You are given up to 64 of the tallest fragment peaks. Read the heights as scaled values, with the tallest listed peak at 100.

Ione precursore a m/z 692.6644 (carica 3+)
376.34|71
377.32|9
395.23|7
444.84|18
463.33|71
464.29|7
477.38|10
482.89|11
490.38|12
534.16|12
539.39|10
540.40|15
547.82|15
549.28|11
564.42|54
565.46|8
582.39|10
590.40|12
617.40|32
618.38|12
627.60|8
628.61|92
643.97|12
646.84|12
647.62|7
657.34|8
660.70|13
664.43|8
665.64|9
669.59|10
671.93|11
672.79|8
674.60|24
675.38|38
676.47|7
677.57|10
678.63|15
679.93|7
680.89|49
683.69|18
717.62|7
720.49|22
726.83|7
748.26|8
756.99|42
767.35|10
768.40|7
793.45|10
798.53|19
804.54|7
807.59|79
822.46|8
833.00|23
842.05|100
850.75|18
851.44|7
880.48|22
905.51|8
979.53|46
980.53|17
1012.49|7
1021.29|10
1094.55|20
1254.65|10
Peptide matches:
#1 (tmt)-VNNYC(cam)VDC(cam)EETSK(tmt) [99%]
PTMs: a TMT 6/10/11-plex tag on the N-terminus, carbamidomethylation on C5, carbamidomethylation on C8 and a TMT 6/10/11-plex tag on K13
Explained intensity: 53%
Species: Mus musculus
Annotated peaks: y1 at 376.34 | y1 M+1 at 377.32 | y2 at 463.33 | y2 M+1 at 464.29 | y6-H2O(2+) at 482.89 | b6(2+) at 490.38 | b3-H2O at 539.39 | y7-H2O(2+) or b3-NH3 at 540.40 | b7(2+) at 547.82 | y7(2+) at 549.28 | y3 at 564.42 | y3 M+1 at 565.46 | b4 at 720.49 | b10(2+) at 756.99 | b11-H2O(2+) at 798.53 | y5-H2O at 804.54 | b11(2+) at 807.59 | y5 at 822.46 | b12-H2O(2+) at 842.05 | b5 at 880.48 | b6 at 979.53 | b6 M+1 at 980.53 | b7 at 1094.55 | b8 at 1254.65

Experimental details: The analysed material came from Mus musculus. Digestion of the proteins employed trypsin. For these measurements the instrument was Orbitrap Fusion Lumos and fragmentation was done by CID. Fragment m/z values are accurate only to about 0.5.